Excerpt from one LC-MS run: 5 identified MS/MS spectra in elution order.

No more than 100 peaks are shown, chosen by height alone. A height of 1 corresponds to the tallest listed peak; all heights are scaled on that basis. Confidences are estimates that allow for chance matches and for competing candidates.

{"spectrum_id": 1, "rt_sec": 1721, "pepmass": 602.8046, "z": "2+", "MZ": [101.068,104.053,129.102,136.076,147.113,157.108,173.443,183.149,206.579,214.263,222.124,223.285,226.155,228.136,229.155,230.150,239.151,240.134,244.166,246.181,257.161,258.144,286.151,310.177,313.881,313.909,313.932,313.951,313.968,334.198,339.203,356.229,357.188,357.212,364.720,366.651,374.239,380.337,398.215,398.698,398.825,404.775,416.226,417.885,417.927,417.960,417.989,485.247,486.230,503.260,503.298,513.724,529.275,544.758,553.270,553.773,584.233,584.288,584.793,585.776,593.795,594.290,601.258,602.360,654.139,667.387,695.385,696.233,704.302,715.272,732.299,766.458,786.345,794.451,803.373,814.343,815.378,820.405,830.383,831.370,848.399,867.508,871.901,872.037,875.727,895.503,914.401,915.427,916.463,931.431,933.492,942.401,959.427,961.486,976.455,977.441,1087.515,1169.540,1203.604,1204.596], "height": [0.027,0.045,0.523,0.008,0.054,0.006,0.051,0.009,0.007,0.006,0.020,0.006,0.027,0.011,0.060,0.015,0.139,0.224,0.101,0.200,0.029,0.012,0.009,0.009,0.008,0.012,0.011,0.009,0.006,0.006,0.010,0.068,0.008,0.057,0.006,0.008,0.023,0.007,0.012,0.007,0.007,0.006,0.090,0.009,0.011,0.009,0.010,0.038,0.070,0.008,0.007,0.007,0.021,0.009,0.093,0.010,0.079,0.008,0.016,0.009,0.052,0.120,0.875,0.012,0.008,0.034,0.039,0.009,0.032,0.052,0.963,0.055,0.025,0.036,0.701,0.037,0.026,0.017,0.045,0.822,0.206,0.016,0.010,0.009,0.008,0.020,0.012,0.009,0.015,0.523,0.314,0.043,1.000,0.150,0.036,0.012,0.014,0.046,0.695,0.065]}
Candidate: REAEDMVQKV
Confidence: 99%
Other contenders: -
Formula: C49H85N15O18S | Precursor error: +2.4 ppm | Bonds covered: 7 of 9
Fragment matches: 246.181 y_2 | 374.239 y_3 | 286.151 b_2 | 357.188 b_3 | 486.230 b_4 | 732.299 b_6 | 366.651 b_6^2 | 831.370 b_7 | 959.427 b_8 | 1087.515 b_9 | 229.155 y_2-NH3 | 356.229 y_3-H2O | 357.212 y_3-NH3 | 584.233 b_5-NH3 | 715.272 b_6-NH3 | 814.343 b_7-NH3 | 942.401 b_8-NH3 | 704.302 a_6 | 803.373 a_7 | 931.431 a_8 | 593.795 precursor-H2O^2 | 594.290 precursor-NH3^2 | 1204.596 precursor | 228.136 int VQ | 257.161 int QK | 104.053 M immonium

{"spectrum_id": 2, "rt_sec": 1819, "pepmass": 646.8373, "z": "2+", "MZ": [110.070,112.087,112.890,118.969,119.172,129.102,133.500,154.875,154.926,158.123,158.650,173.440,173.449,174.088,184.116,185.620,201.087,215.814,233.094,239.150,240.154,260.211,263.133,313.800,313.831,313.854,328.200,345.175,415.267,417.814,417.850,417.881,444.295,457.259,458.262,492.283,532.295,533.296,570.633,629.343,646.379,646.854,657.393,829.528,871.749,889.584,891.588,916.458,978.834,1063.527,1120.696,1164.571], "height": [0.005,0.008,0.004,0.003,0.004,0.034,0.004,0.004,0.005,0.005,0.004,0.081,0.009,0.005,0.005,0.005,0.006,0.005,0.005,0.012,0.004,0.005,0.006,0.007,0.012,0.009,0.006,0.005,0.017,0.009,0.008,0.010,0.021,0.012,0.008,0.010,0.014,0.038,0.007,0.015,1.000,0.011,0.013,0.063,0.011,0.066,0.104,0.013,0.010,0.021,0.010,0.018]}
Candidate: KTFGETHPFTK
Confidence: 90%
Other contenders: -
Formula: C60H89N15O17 | Precursor error: +3.1 ppm | Bonds covered: 5 of 10
Fragment matches: 492.283 y_4 | 629.343 y_5 | 916.458 y_8 | 1063.527 y_9 | 1164.571 y_10 | 129.102 y_1-H2O | 110.070 H immonium

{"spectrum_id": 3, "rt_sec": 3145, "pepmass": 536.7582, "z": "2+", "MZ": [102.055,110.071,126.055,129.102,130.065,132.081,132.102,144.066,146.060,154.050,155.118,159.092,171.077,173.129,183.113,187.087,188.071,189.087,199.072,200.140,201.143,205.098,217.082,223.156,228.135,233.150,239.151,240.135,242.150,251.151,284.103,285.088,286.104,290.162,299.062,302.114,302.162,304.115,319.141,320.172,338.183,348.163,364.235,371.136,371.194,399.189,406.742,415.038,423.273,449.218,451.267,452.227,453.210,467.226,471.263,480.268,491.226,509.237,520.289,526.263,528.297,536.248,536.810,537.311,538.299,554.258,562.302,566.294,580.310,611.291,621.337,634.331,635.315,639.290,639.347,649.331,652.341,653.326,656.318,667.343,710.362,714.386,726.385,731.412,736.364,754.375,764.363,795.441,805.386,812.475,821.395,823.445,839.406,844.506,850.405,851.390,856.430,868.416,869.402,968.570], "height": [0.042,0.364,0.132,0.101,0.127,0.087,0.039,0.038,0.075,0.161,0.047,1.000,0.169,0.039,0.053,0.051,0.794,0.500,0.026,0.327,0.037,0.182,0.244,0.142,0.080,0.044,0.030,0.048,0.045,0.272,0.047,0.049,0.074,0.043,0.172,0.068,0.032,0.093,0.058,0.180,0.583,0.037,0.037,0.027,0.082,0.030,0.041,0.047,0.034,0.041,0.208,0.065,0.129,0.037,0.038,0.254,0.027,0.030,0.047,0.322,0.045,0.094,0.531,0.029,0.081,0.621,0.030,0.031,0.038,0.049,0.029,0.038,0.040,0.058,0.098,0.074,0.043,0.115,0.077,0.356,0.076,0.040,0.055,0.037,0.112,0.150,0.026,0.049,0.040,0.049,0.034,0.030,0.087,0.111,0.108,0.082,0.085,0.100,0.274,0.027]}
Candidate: SESLHISNW
Confidence: 99%
Other contenders: -
Formula: C47H69N13O16 | Precursor error: +3.1 ppm | Bonds covered: 7 of 8
Fragment matches: 205.098 y_1 | 319.141 y_2 | 656.318 y_5 | 856.430 y_7 | 217.082 b_2 | 304.115 b_3 | 554.258 b_5 | 667.343 b_6 | 754.375 b_7 | 868.416 b_8 | 187.087 y_1-H2O | 302.114 y_2-NH3 | 639.290 y_5-NH3 | 839.406 y_7-NH3 | 199.072 b_2-H2O | 286.104 b_3-H2O | 399.189 b_4-H2O | 649.331 b_6-H2O | 736.364 b_7-H2O | 850.405 b_8-H2O | 851.390 b_8-NH3 | 189.087 a_2 | 526.263 a_5 | 639.347 a_6 | 726.385 a_7 | 320.172 int SLH-H2O | 338.183 int SLH | 364.235 int LHI | 451.267 int SLHI | 452.227 int HISN | 467.226 int ESLH | 102.055 E immonium | 110.071 H immonium | 159.092 W immonium

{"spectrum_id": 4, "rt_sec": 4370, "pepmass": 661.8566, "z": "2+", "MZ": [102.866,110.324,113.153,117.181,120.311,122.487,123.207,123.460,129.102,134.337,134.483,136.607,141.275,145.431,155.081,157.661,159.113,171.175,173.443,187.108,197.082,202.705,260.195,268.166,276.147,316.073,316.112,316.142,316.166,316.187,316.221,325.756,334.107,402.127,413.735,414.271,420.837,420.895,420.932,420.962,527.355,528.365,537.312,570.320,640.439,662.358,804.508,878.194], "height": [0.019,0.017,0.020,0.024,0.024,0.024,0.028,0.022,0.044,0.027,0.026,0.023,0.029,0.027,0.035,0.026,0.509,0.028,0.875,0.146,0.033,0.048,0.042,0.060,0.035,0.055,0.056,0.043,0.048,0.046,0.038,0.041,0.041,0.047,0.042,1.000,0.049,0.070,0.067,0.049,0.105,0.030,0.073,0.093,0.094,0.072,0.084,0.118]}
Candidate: SVADM(ox)YLLPGLK
Confidence: 90%
Other contenders: -
Formula: C60H99N13O18S | Precursor error: +2.6 ppm | Bonds covered: 5 of 11
Fragment matches: 260.195 y_2 | 414.271 y_4 | 527.355 y_5 | 640.439 y_6 | 187.108 b_2 | 129.102 y_1-H2O | 159.113 a_2 | 155.081 int PG | 268.166 int LPG | 334.107 int ADM(ox)

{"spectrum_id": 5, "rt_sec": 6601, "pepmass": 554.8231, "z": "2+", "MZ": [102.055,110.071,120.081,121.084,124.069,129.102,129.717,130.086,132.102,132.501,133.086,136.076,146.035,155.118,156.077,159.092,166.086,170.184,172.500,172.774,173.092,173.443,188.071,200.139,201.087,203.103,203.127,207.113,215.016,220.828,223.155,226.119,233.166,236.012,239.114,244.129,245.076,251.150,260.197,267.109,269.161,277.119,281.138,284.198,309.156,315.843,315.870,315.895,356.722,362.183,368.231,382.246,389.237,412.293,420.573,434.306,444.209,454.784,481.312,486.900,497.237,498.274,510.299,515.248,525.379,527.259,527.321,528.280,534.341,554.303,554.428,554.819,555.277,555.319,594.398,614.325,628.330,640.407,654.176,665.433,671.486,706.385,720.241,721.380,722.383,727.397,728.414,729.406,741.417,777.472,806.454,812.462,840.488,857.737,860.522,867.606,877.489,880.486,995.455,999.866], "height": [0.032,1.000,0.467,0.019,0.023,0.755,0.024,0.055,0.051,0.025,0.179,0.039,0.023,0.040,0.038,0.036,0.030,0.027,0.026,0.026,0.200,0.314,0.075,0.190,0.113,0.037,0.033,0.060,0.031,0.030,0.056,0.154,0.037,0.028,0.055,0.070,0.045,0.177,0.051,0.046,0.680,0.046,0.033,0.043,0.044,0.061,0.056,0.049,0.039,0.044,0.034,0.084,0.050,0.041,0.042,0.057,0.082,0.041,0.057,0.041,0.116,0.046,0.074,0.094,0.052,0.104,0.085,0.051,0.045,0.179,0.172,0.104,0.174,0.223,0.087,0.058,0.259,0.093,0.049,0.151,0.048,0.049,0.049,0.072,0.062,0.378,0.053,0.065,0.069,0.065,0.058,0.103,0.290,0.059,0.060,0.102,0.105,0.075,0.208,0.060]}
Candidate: AEDKAIVIHI
Confidence: 99%
Other contenders: -
Formula: C50H85N13O15 | Precursor error: +2.6 ppm | Bonds covered: 7 of 9
Fragment matches: 132.102 y_1 | 269.161 y_2 | 382.246 y_3 | 481.312 y_4 | 594.398 y_5 | 665.433 y_6 | 454.784 y_8^2 | 201.087 b_2 | 444.209 b_4 | 515.248 b_5 | 628.330 b_6 | 727.397 b_7 | 840.488 b_8 | 251.150 y_2-H2O | 510.299 y_9-H2O^2 | 497.237 b_5-H2O | 173.092 a_2 | 554.819 precursor^2 | 284.198 int AIV | 412.293 int KAIV | 102.055 E immonium | 110.071 H immonium

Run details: The sample was prepared from Homo sapiens. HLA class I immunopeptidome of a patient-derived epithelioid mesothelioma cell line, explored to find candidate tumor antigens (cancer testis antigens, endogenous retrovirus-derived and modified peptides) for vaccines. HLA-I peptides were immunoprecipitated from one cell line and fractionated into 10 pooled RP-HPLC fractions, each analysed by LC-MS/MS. Peptides analyzed as is, no protease digest. The instrument was Orbitrap Fusion.